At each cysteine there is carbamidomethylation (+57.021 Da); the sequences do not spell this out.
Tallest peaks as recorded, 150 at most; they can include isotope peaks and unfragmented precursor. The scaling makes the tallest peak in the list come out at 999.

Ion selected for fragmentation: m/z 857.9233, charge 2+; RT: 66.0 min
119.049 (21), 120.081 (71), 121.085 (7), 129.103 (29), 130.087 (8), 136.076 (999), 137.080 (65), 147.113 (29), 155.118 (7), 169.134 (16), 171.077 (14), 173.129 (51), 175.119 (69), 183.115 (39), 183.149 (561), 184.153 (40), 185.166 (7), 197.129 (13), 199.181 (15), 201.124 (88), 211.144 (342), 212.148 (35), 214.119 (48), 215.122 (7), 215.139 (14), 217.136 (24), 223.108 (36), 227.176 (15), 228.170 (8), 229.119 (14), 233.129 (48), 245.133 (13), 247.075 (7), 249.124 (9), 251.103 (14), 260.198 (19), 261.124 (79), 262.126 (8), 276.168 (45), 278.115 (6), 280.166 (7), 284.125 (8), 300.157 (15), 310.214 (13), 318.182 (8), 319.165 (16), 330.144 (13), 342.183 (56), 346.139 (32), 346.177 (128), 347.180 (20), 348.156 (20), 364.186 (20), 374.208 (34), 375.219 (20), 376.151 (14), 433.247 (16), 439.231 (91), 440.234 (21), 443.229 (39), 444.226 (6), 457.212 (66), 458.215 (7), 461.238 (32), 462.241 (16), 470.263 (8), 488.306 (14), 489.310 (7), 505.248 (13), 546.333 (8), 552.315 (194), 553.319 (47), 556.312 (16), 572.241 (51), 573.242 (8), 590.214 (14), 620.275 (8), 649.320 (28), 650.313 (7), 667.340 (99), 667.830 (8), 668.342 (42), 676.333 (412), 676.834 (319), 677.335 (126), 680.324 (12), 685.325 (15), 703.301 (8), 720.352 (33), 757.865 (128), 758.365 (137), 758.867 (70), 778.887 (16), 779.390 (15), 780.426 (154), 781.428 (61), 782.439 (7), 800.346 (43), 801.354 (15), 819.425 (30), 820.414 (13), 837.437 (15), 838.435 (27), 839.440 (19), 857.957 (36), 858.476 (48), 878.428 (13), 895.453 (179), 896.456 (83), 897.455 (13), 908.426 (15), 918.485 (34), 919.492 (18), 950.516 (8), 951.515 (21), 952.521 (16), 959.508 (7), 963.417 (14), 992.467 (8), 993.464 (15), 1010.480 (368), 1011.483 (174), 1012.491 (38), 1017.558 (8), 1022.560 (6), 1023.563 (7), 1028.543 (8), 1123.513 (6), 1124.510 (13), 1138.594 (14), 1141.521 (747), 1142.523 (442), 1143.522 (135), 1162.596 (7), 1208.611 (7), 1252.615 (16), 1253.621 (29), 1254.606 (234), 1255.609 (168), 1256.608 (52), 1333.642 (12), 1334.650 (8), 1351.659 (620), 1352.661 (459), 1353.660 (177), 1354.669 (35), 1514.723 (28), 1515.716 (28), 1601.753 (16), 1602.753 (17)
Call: LSYPIMDDLDIYTR [confident, 99%]
Calculated mass: 1713.8284 Da | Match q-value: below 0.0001 | Organism: Photorhabdus laumondii | Observed mass: 1713.832 Da
Marked peaks:
Imm-Y	136.076
Imm-Y isotope	137.080
a2	173.129
y1	175.119
b2-H2O	183.115
PI-CO internal	183.149
PI-CO internal isotope	184.153
b2	201.124
PI internal	211.144
PI internal isotope	212.148
IM-CO internal	217.136
SY-CO internal	223.108
DL internal	229.119
YP-CO internal	233.129
IM internal	245.133
MD internal	247.075
SY internal	251.103
YP internal	261.124
YP internal isotope	262.126
y2	276.168
SYP-H2O internal	330.144
PIM internal	342.183
b3-H2O	346.177
b3-H2O isotope	347.180
SYP internal	348.156
b3	364.186
YPI internal	374.208
a4	433.247
y3	439.231
y3 isotope	440.234
b4-H2O	443.229
b4-H2O isotope	444.226
PIMD internal	457.212
PIMD internal isotope	458.215
b4	461.238
b4 isotope	462.241
YPIM internal	505.248
y4	552.315
y4 isotope	553.319
b5-H2O	556.312
PIMDD internal	572.241
PIMDD internal isotope	573.242
y5-NH3	650.313
y5	667.340
y5 isotope	668.342
y11++	676.333
y11++ isotope	676.834
y11++ 2nd isotope	677.335
PIMDDL internal	685.325
y12++	757.865
y12++ isotope	758.365
y12++ 2nd isotope	758.867
y6	780.426
y6 isotope	781.428
y6 2nd isotope	782.439
y7-NH3	878.428
y7	895.453
y7 isotope	896.456
y7 2nd isotope	897.455
y8-H2O	992.467
y8	1010.480
y8 isotope	1011.483
y8 2nd isotope	1012.491
y9-H2O	1123.513
y9	1141.521
y9 isotope	1142.523
y9 2nd isotope	1143.522
y10	1254.606
y10 isotope	1255.609
y10 2nd isotope	1256.608
y11-H2O	1333.642
y11-H2O isotope	1334.650
y11	1351.659
y11 isotope	1352.661
y11 2nd isotope	1353.660
y11 3rd isotope	1354.669
y12	1514.723
y12 isotope	1515.716
y13	1601.753
y13 isotope	1602.753

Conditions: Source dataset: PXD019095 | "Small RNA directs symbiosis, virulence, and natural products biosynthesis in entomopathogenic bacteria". The sample comes from Photorhabdus laumondii. Proteolysis was carried out with trypsin. Analysis was carried out on Q Exactive.